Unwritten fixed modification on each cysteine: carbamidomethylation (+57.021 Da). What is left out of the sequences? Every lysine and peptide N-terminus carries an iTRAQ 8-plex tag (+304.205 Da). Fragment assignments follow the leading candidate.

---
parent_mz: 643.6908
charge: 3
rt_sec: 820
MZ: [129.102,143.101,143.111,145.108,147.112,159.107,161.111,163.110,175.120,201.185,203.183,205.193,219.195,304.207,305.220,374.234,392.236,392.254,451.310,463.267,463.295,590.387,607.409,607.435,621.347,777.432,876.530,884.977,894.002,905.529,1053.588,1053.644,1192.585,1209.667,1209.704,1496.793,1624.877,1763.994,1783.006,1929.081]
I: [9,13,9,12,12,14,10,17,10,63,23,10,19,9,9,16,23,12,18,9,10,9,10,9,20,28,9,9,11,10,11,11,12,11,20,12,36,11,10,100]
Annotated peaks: 451.310 (y1) | 607.409 (y2) | 304.207 (y2^2) | 1053.588 (y6) | 1209.704 (y8) | 392.236 (b1) | 463.267 (b2) | 621.347 (b4) | 777.432 (b6) | 590.387 (y2-NH3) | 905.529 (y5-NH3) | 1929.081 (parent)
Call: SATGVGVMLSDRK
ID confidence: 99%
Other possibilities: none close
Mods: only the fixed ones; Formula: C68[13C]14H145N23[15N]2O25S; Explained intensity: 39%; Cleavages seen: 8 of 12; Order not fixed by the main ion series: T3-G4, M8-D11

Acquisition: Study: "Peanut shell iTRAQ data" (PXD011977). The sample was sourced from Arachis hypogaea. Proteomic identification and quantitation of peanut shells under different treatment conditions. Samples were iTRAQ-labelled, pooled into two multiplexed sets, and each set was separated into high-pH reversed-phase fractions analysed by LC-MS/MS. The protease used was trypsin. The instrument was TripleTOF 5600.